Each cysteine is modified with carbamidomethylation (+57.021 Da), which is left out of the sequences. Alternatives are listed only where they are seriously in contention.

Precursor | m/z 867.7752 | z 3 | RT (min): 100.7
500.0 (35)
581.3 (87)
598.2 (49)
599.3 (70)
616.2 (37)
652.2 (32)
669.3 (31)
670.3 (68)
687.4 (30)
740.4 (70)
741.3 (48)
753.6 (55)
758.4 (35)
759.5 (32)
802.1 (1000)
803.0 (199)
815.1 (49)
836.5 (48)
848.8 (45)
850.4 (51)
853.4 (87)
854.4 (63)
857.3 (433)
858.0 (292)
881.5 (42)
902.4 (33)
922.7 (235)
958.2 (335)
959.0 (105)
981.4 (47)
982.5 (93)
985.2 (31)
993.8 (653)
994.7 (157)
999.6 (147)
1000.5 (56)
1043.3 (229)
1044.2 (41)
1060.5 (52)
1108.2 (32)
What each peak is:
y13^2	753.6
y14^2 +P	802.1
y16^2 +LQ	922.7
y17^2 +A	958.2
y18^2 +A	993.8
y19^2 +V	1043.3
b6	616.2
b8 +AA	758.4
b10 +LQ	999.6
b6-H2O	598.2
b6-NH3	599.3
b7-H2O	669.3
b7-NH3	670.3
b8-H2O	740.4
b9-H2O	853.4
b10-H2O	981.4
b10-NH3	982.5
b10 isotope	1000.5
Best candidate: GTDNEVAALQPPVVQLHEGNPYPR (prob. 90%)
Calculated mass: 2600.2983 Da; Error: +2.1 ppm; Matched intensity: 63%; Cleavages seen: 6 of 23

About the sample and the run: Taxon: Canis lupus familiaris. The study asks how the exocyst subunit Exoc5, needed for ciliogenesis, affects the number and protein content of extracellular vesicles released by kidney tubule (MDCK) cells. Vesicles from control, Exoc5 knockdown and EXOC5 overexpressing MDCK cells, each in triplicate, were analysed by shotgun proteomics. EVs from conditioned medium isolated by differential ultracentrifugation (143,000 x g); reduced, alkylated, trypsin-digested with deoxycholate, Strata-X cleanup; nano-LC C18 5–50% acetonitrile gradient on Orbitrap Elite. Protease: trypsin. Spectrometer: LTQ Orbitrap Elite. Fragment tolerance: 0.5 m/z.